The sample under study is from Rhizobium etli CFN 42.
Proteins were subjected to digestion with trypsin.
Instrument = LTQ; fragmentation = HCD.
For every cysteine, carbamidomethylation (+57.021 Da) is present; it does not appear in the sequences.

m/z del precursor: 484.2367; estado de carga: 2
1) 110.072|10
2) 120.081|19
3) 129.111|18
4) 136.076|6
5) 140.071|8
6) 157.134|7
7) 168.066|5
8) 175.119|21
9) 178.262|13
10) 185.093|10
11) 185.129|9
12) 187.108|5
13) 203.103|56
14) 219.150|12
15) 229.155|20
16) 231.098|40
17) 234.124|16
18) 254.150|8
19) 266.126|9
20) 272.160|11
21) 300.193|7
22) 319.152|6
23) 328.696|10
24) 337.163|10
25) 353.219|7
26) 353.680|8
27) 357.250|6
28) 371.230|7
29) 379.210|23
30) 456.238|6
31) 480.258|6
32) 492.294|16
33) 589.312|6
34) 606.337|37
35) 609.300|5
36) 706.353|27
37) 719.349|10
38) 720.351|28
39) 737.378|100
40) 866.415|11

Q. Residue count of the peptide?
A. A total of 8 residues.

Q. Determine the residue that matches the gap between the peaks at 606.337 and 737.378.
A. Taking the difference yields 131.041, in agreement with methionine (M), residue mass 131.040.

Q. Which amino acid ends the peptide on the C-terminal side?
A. Arginine (R)

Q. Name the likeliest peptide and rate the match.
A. TEMNLGFR
Certainty: 99%
Close rivals: -

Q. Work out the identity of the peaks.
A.
| m/z | ion |
|---|---|
| 175.12 | y1 +R |
| 379.21 | y3 +GF |
| 492.29 | y4 +L |
| 606.34 | y5 +N |
| 737.38 | y6 +M |
| 866.42 | y7 +E |
| 231.10 | b2 +TE |
| 589.31 | y5-NH3 |
| 720.35 | y6-NH3 |
| 203.10 | a2 |
| 120.08 | Imm-F |

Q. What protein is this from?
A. Multidrug efflux transporter protein (RHE_CH03688, Q2K3Z3), residues 68 to 75.

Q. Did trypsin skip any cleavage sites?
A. No missed cleavages.

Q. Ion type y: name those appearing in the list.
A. y1, y3, y4, y5, y6 and y7.

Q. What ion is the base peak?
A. m/z 737.378: y6, the last 6 residues (MNLGFR), charge 1+.